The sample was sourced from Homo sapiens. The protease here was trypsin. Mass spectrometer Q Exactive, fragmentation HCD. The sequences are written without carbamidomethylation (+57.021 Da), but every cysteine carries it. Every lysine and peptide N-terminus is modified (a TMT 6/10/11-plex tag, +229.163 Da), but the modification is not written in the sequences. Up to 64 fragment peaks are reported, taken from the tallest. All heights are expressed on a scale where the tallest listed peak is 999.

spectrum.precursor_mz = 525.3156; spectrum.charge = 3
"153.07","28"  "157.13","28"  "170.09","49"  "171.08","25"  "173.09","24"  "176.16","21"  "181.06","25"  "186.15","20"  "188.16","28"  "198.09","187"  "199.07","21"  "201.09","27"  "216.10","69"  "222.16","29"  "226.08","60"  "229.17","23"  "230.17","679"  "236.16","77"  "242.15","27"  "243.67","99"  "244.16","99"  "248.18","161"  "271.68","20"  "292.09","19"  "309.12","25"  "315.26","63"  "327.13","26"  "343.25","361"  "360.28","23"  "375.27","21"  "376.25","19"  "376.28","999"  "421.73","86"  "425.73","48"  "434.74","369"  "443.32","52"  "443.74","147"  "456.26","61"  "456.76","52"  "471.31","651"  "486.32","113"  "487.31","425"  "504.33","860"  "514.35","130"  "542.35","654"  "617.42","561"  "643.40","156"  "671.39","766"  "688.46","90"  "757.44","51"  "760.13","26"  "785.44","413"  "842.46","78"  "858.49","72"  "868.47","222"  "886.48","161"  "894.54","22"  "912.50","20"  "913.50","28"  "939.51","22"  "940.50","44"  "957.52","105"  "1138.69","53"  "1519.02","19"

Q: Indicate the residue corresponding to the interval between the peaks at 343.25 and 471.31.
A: The residue matching the gap of 128.06 is glutamine (Q), residue mass 128.06.

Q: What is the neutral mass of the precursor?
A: First m/z − 1.00728, then × 3: 1572.925 Da.

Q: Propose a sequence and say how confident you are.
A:
1. LQAENTALQK (99%)

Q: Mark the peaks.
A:
  376.28 y(1)+
  504.33 y(2)+
  671.39 b(4)+
  230.17 tag ion
  542.35 b(3)+
  471.31 b(2)+
  617.42 y(3)+
  487.31 y(2)-NH3+
  785.44 b(5)+
  343.25 b(1)+
  868.47 b(6)-H2O+
  198.09 internal-NT-H2O
  886.48 b(6)+
  643.40 a(4)+
  514.35 a(3)+
  486.32 y(2)-H2O+
  957.52 b(7)+
  244.16 y(2)-NH3++
  688.46 y(4)+
  858.49 a(6)+
  216.10 internal-NT
  315.26 a(1)+
  443.32 a(2)+
  757.44 a(5)+
  940.50 b(7)-NH3+
  201.09 internal-AE
  242.15 internal-LQ
  173.09 internal-TA
  939.51 b(7)-H2O+

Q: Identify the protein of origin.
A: GRIP1-associated protein 1 (GRIPAP1, Q4V328), residues 140 to 149.

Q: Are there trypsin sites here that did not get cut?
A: No.